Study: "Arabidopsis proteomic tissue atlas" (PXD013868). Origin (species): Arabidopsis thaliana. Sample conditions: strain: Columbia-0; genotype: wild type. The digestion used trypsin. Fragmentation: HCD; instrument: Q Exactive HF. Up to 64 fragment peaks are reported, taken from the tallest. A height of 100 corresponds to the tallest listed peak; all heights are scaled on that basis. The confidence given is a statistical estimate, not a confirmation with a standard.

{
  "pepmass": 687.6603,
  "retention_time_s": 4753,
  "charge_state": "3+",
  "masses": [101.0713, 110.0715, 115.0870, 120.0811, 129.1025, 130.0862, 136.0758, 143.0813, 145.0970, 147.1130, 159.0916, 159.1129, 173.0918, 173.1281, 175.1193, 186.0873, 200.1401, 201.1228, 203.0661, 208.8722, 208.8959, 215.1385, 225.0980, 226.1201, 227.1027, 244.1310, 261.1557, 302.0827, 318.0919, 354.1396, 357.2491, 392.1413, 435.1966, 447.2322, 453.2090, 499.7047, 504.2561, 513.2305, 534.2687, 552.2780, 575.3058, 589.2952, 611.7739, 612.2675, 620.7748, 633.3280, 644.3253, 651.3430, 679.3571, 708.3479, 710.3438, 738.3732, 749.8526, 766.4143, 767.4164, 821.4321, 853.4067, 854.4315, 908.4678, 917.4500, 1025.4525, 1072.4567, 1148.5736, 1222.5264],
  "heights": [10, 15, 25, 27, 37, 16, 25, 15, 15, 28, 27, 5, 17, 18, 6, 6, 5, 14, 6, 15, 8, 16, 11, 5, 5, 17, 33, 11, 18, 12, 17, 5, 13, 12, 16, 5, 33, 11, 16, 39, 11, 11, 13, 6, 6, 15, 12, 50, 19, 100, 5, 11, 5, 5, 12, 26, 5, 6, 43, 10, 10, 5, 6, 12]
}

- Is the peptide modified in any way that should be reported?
  Yes. The peptide carries the following: deamidation on N1.

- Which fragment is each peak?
  y1 147.1130; y2 261.1557; y3 447.2322; y4 504.2561; y6 708.3479; y7 821.4321; y8 908.4678; y16(2+) 854.4315; b3 354.1396; b4 453.2090; b5 552.2780; b6 651.3430; b7 738.3732; b8 853.4067; b10 1025.4525; b10(2+) 513.2305; b12(2+) 620.7748; y1-H2O 129.1025; y1-NH3 130.0862; y2-NH3 244.1310; b4-H2O 435.1966; b5-H2O 534.2687; b6-H2O 633.3280; b12-H2O 1222.5264; b12-H2O(2+) 611.7739; b12-NH3(2+) 612.2675; a2 225.0980; TV-CO internal 173.1281; GQ internal 186.0873; TV internal 201.1228; SD internal 203.0661; SDD internal 318.0919; imm Q 101.0713; imm H 110.0715; imm F 120.0811; imm W 159.0916

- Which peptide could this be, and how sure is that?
  N[+0.9840]HTVVVSDDGQSLGFGWNK 98%

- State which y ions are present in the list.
  y1, y2, y3, y4, y6, y7, y8 and y16.

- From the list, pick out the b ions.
  b3, b4, b5, b6, b7, b8, b10 and b12.